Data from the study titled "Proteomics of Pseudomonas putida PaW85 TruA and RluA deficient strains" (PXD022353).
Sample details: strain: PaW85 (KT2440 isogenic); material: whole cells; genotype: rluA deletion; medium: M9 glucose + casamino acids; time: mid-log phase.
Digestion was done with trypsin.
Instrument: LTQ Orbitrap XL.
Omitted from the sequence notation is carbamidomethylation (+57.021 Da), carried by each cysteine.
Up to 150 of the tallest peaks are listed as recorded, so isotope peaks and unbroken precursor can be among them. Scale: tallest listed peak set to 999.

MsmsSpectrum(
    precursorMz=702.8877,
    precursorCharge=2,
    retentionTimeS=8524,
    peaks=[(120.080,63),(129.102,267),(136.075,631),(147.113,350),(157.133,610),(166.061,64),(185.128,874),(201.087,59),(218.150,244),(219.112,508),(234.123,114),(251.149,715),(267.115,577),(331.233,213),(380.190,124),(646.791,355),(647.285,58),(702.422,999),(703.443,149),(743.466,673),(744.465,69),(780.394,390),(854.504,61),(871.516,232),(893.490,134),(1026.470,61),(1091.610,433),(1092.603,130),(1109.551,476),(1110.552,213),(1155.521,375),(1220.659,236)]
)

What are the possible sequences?
1. IAEGYQGELLLAK | 99%

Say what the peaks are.
129.102: y1-H2O
136.075: Y immonium
147.113: y1
157.133: a2
185.128: b2
201.087: int AE
218.150: y2
331.233: y3
743.466: y7
744.465: y7 13C
854.504: y8-NH3
871.516: y8
1091.610: y10
1220.659: y11

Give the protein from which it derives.
Thioredoxin (trx, Q88QI2), residues 51 to 63.

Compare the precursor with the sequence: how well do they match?
Using the theoretical m/z of 702.8903, one obtains an error of -3.7 ppm.

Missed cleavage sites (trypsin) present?
Count: 0.

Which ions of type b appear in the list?
b2.